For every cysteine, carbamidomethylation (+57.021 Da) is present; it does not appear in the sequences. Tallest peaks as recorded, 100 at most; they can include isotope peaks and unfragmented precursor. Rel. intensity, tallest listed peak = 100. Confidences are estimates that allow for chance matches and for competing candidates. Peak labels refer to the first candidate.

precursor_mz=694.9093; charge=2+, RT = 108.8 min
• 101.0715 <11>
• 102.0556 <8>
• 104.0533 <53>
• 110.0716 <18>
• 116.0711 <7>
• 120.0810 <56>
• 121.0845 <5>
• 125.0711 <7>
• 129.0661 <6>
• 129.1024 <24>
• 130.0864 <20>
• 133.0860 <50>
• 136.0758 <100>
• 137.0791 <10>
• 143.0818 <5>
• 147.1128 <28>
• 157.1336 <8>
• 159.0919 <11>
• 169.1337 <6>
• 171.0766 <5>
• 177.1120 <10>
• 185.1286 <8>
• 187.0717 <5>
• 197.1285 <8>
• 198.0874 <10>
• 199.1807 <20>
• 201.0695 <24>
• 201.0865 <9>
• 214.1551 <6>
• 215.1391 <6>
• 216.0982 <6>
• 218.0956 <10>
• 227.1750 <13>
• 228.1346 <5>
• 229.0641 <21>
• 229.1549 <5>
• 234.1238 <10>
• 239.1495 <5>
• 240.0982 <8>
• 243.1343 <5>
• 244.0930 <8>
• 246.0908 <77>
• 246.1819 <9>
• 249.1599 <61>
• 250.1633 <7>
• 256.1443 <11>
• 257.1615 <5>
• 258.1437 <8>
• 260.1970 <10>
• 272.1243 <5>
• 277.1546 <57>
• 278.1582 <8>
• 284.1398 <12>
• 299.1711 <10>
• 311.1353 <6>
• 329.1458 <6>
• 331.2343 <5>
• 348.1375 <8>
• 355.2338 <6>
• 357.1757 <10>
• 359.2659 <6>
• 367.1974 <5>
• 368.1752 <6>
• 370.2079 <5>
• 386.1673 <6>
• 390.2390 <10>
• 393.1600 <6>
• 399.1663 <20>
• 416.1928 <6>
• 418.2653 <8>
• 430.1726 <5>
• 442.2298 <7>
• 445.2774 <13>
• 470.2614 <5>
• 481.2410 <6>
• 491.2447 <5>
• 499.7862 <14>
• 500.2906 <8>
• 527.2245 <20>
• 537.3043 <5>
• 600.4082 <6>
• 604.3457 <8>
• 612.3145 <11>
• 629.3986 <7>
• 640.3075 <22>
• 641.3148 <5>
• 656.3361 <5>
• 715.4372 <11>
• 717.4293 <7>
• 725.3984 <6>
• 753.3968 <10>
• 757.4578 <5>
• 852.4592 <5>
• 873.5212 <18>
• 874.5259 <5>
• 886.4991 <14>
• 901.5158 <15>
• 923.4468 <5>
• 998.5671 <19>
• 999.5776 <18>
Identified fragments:
147.11  y1
260.20  y2
331.23  y3
445.28  y4
629.40  y6
757.46  y7
886.50  y8
277.15  b2
390.24  b3
129.10  y1-18
130.09  y1-17
249.16  a2
299.17  internal AIN
311.14  internal EQA-18
329.15  internal EQA
370.21  internal AINA
442.23  internal IEQA
101.07  imm(Q)
102.06  imm(E)
136.08  imm(Y)
137.08  imm(Y) iso1
250.16  a2 iso1
278.16  b2 iso1
Candidate peptides:
- YLLIEQAINALK - 0.99
Modified residues: none
Chemical formula: C65H109N15O18
Mass error: -2.5 ppm
Bonds covered: 9 of 11
Neutral mass: 1387.804 Da
Termini: one end was not made by the enzyme

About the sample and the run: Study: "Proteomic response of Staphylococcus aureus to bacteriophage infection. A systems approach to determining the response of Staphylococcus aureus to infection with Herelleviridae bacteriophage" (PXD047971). The sample was taken from Staphylococcus aureus. Cells were lysed with lysostaphin and deoxycholate, reduced with TCEP, alkylated with chloroacetamide, precipitated with chloroform-methanol, digested with trypsin and desalted on C18. Analysis was by nanoLC reversed-phase C18 on a Q Exactive HF-X with nano-ESI. Sample conditions: strain: SA191REV (sequence type 239); material: cells; medium: LB. Peptides were generated by digestion with trypsin.